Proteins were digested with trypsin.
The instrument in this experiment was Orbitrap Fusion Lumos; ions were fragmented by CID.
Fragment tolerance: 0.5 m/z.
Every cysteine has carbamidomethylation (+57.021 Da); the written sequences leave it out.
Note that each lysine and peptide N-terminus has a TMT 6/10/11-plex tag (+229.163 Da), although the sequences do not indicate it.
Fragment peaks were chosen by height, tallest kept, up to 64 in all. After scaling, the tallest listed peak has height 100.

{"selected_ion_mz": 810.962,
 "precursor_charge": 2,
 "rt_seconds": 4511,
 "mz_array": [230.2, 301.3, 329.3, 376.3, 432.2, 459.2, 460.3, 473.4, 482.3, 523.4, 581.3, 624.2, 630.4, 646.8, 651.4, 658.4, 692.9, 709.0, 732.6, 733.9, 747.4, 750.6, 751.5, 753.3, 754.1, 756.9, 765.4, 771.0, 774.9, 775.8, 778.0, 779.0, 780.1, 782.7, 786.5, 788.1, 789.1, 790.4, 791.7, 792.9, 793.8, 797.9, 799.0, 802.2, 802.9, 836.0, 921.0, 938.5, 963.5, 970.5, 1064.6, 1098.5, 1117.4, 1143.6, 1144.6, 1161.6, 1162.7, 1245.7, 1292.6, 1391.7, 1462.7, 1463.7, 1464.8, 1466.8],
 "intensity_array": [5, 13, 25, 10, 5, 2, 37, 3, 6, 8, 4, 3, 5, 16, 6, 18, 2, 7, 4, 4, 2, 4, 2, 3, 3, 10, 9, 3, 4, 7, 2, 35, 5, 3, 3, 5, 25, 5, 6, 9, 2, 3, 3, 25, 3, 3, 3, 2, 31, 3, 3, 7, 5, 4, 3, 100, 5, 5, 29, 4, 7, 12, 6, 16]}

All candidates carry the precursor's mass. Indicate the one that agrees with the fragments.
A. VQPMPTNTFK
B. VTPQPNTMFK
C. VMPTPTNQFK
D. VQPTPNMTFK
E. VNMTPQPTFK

C, namely VMPTPTNQFK.

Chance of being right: 99%
Marked peaks:
376.3: y1
523.4: y2
651.4: y3
765.4: y4
963.5: y6
482.3: y6++
1064.6: y7
1161.6: y8
581.3: y8++
1292.6: y9
646.8: y9++
329.3: b1
460.3: b2
658.4: b4
970.5: b7
1098.5: b8
1245.7: b9
747.4: y4-H2O
1143.6: y8-H2O
301.3: a1
432.2: a2
630.4: a4
802.2: precursor-H2O++
1162.7: y8 M+1